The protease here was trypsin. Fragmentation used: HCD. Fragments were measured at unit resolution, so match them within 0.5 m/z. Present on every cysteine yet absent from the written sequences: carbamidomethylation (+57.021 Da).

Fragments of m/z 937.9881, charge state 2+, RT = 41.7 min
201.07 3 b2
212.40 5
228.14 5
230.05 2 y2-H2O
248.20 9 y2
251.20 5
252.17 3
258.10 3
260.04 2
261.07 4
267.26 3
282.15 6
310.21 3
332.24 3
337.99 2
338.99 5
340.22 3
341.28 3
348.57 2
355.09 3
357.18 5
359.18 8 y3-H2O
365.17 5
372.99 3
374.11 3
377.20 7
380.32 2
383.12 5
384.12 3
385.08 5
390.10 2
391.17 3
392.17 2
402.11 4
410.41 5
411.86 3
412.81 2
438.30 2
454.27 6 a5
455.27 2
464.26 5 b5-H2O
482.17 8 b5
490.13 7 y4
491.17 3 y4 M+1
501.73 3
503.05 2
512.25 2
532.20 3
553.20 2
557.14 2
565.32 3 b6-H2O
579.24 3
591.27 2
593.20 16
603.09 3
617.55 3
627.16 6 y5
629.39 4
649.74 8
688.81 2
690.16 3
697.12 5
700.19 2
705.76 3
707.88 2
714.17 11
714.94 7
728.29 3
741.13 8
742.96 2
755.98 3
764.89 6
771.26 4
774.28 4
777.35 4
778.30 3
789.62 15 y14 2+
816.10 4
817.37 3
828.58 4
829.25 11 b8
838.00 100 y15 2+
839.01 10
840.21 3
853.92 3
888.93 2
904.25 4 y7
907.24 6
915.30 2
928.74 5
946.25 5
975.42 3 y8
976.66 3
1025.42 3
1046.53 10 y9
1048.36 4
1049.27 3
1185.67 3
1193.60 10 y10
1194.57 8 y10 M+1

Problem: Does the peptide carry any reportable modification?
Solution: No modification to report.

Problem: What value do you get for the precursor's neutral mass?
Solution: Mass (neutral) 1873.962 Da, computed as (m/z − 1.00728) × 2.

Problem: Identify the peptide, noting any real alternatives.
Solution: VTPPSTVFAAYNHLETK - confident